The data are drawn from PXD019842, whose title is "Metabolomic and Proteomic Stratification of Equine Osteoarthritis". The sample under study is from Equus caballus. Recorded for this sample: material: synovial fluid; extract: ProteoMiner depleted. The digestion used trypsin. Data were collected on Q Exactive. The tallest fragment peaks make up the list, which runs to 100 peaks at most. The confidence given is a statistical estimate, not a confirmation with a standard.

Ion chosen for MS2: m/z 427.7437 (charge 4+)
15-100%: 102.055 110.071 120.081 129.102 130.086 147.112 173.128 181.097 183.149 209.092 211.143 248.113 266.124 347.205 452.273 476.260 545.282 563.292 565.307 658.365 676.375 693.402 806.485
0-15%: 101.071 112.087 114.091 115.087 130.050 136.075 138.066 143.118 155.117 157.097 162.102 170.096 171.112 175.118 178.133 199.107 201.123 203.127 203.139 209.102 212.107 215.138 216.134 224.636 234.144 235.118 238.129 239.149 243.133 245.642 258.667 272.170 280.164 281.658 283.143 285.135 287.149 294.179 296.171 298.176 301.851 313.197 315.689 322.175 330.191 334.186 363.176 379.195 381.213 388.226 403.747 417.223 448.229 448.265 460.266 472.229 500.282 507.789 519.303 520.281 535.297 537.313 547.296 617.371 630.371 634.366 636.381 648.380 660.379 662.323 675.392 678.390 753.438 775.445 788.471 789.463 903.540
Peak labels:
| m/z | ion |
|---|---|
| 147.11 | y1 +K |
| 234.14 | y2 +S |
| 381.21 | y3 +F |
| 537.31 | y4 +R |
| 636.38 | y5 +V |
| 693.40 | y6 +G |
| 347.21 | y6 2+ |
| 806.49 | y7 +I |
| 403.75 | y7 2+ |
| 903.54 | y8 +P |
| 452.27 | y8 2+ |
| 301.85 | y8 3+ |
| 266.12 | b3 +GAH |
| 363.18 | b4 +P |
| 476.26 | b5 +L |
| 563.29 | b6 +S |
| 676.38 | b7 +I |
| 129.10 | y1-H2O |
| 130.09 | y1-NH3 |
| 216.13 | y2-H2O |
| 519.30 | y4-H2O |
| 520.28 | y4-NH3 |
| 675.39 | y6-H2O |
| 788.47 | y7-H2O |
| 789.46 | y7-NH3 |
| 507.79 | y9-H2O 2+ |
| 248.11 | b3-H2O |
| 545.28 | b6-H2O |
| 658.37 | b7-H2O |
| 101.07 | a2 |
| 238.13 | a3 |
| 448.27 | a5 |
| 535.30 | a6 |
| 648.38 | a7 |
| 143.12 | internal IG-CO |
| 157.10 | internal GV |
| 171.11 | internal IG |
| 173.13 | internal LS-CO |
| 183.15 | internal PL-CO |
| 201.12 | internal LS |
| 209.10 | internal AH |
| 211.14 | internal PL |
| 215.14 | internal IE-CO |
| 235.12 | internal HP |
| 243.13 | internal IE |
| 280.16 | internal PLS-H2O |
| 298.18 | internal PLS |
| 313.20 | internal GVR |
| 460.27 | internal GVRF |
| 102.06 | imm(E) |
| 110.07 | imm(H) |
| 112.09 | imm(R-NH3) |
| 120.08 | imm(F) |
Possible identities:
1. GAHPLSIEPIGVRFSK [0.99]
PTMs: none | Elemental formula: C78H126N22O21 | Intensity explained: 79% | Backbone bonds with an ion: 13 of 15 | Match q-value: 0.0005 | Protein match: Ceruloplasmin (CP, F6PQ46) | Protein positions: 468-483 | Taxon: Equus caballus | Neutral mass: 1706.946 Da | Residues the ladder does not order: G1-H3